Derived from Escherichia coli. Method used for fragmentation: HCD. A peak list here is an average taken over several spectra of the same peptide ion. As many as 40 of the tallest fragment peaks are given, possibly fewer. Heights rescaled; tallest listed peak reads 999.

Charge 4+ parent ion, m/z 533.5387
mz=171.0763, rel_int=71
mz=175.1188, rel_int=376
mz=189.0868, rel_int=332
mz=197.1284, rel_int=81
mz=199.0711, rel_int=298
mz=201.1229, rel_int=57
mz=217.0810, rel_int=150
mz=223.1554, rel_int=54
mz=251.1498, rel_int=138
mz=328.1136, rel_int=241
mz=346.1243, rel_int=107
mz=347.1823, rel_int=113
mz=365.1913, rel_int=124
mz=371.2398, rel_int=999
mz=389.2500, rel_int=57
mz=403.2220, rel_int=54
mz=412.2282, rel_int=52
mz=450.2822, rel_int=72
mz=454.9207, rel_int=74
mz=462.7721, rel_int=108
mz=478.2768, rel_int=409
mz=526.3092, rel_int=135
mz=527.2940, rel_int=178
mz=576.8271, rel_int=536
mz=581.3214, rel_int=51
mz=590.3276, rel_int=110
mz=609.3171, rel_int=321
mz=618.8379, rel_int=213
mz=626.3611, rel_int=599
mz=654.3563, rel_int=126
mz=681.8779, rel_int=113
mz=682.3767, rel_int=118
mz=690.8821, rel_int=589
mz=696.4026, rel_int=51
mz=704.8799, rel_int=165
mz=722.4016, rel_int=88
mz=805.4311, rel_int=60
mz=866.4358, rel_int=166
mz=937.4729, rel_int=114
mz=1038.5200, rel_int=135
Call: HLN(deam)IMITAGPTREPLDPVR
Confidence: good, 85%
Explained intensity: 29%
Source protein: Coenzyme A biosynthesis bifunctional protein CoaBC (coaBC, P0ABQ0)
Residues: 188-206
Species: Escherichia coli
Residues the ladder does not order: H1-L2, N3-I6, P10-E13, P14-D16, P17-V18
Labelled peaks: y1 = 175.1188; y3 = 371.2398; y6 = 696.4026; y10^2 = 590.3276; y11^2 = 618.8379; y12^2 = 654.3563; y13^2 = 704.8799; b2 = 251.1498; a2 = 223.1554; int. GPTR = 412.2282